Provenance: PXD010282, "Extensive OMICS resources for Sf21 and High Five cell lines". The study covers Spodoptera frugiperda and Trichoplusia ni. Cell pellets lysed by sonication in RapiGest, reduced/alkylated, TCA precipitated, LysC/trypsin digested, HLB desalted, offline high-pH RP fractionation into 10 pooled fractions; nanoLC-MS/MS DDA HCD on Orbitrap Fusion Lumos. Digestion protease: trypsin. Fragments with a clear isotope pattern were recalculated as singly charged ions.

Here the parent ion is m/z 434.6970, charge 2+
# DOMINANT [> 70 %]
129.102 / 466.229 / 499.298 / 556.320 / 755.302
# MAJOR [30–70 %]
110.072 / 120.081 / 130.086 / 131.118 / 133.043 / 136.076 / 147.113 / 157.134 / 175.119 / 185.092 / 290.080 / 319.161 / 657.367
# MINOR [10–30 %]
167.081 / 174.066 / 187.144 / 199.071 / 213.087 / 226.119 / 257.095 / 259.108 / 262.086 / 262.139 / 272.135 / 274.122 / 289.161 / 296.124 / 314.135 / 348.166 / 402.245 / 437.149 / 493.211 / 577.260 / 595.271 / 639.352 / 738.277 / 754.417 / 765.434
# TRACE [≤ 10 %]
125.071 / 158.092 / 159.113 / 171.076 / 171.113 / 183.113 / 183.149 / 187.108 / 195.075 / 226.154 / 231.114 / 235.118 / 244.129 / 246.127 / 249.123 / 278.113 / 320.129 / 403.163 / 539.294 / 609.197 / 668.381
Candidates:
1. IC(+57.02)EFGDK (0.99)
Modifications: carbamidomethylation on C2 | Chemical formula: C37H57N9O13S | Share of listed intensity explained: 39% | Bond coverage: 6 of 6 | Order not fixed by the main ion series: none
Labelled peaks:
120.081,Imm-F
129.102,y1-H2O
130.086,y1-NH3
133.043,Imm-C(cam)
147.113,y1
244.129,y2-H2O
246.127,a2
262.139,y2
274.122,b2
319.161,y3
403.163,b3
437.149,int C(+57.02)EF
466.229,y4
577.260,y5-H2O
595.271,y5
738.277,y6-NH3
755.302,y6